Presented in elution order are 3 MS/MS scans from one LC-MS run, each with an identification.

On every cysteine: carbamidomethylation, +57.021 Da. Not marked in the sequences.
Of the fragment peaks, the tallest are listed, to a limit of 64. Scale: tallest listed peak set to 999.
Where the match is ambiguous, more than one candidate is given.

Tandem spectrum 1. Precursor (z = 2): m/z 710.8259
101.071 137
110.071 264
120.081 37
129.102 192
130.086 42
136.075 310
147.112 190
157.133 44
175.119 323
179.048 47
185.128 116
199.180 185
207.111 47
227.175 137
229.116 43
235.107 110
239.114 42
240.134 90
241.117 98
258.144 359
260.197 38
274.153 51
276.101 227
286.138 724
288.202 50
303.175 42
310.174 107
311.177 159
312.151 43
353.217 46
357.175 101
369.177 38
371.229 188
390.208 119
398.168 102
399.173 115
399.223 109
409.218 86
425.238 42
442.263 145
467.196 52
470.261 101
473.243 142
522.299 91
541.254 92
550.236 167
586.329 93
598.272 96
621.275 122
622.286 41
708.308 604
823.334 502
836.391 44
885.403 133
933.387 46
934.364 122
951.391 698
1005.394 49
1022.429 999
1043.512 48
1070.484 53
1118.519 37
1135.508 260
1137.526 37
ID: N(deam)GILAQDSACSQR
Probability correct: 0.99
Could also be: none
Chemical formula: C55H93N19O23S | Neutral mass: 1419.637 Da
Fragment annotation: 1022.429 y9+, 286.138 b3+, 951.391 y8+, 708.308 y6+, 823.334 y7+, 258.144 a3+, 175.119 y1+, 1135.508 y10+, 371.229 a4+, 199.180 internal-IL-CO, 550.236 y4+, 442.263 a5+, 101.071 Q immonium, 227.175 internal-IL, 934.364 y8-NH3+, 621.275 y5+, 390.208 y3+, 185.128 internal-LA, 399.223 b4+, 470.261 b5+, 467.196 y8-H2O++, 1005.394 y9-NH3+, 933.387 y8-H2O+, 157.133 internal-LA-CO, 303.175 y2+

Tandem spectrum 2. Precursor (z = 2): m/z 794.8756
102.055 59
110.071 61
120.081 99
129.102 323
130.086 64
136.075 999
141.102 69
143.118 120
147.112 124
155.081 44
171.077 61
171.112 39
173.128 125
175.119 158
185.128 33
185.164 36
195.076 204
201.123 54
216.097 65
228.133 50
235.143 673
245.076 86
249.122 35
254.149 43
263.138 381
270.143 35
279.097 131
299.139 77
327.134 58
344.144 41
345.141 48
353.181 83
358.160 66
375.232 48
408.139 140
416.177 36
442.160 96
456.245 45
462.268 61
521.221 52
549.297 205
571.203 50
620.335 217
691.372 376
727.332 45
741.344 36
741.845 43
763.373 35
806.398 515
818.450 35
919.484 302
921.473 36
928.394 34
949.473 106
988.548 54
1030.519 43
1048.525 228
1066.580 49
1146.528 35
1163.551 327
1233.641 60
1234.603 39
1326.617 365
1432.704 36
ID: VYYDELDAASSSLR
Probability correct: 0.99
Could also be: none
Chemical formula: C69H105N17O26 | Neutral mass: 1587.737 Da
Fragment annotation: 136.075 Y immonium, 235.143 a2+, 806.398 y8+, 263.138 b2+, 691.372 y7+, 1326.617 y12+, 1163.551 y11+, 919.484 y9+, 1048.525 y10+, 620.335 y6+, 549.297 y5+, 175.119 y1+, 408.139 internal-YDE, 279.097 internal-YD, 173.128 internal-SL-CO, 442.160 internal-YYD, 245.076 internal-DE, 299.139 internal-YY-CO, 358.160 internal-DEL, 462.268 y4+, 102.055 E immonium, 327.134 internal-YY, 201.123 internal-SL, 521.221 internal-YDEL, 571.203 internal-YYDE, 345.141 internal-DAAS, 375.232 y3+, 1030.519 y10-H2O+, 1146.528 y11-NH3+

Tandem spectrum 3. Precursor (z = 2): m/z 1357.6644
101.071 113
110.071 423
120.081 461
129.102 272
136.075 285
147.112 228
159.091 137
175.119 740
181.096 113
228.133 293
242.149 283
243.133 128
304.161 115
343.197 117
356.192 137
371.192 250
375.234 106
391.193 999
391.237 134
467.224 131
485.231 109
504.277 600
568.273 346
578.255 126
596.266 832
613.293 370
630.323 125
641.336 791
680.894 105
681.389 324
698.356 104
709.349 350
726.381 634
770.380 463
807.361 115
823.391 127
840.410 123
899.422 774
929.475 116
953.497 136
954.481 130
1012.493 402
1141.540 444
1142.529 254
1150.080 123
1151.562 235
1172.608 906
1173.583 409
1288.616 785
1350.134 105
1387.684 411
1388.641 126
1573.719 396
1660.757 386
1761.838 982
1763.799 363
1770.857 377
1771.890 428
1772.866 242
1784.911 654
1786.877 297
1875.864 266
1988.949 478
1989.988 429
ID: AGIEAGNINITSGEVFEIEEHISER
Probability correct: 0.99
Could also be: none
Chemical formula: C116H184N32O43 | Neutral mass: 2713.314 Da
Fragment annotation: 391.193 y3+, 1761.838 y15+, 596.266 b7-NH3+, 641.336 y5+, 1288.616 y10+, 899.422 y7+, 175.119 y1+, 726.381 b8+, 504.277 y4+, 1988.949 y17+, 770.380 y6+, 120.081 F immonium, 1141.540 y9+, 110.071 H immonium, 1387.684 y11+, 1012.493 y8+, 613.293 b7+, 709.349 b8-NH3+, 228.133 internal-NI, 242.149 b3+, 371.192 b4+, 356.192 internal-AGNI, 953.497 b10+, 467.224 internal-EHIS, 243.133 internal-IE, 823.391 b9-NH3+, 840.410 b9+, 343.197 a4+, 304.161 y2+, 101.071 a2+

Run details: Species sampled: Homo sapiens. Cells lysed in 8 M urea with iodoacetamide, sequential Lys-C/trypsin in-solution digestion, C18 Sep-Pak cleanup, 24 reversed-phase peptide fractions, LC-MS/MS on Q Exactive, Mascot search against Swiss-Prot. Conditions of this sample: run type: fraction series; strain: HCCLM3; material: cells; health: hepatocellular carcinoma; method: Q Exactive, data-dependent LC-MS/MS. Fragmented using HCD.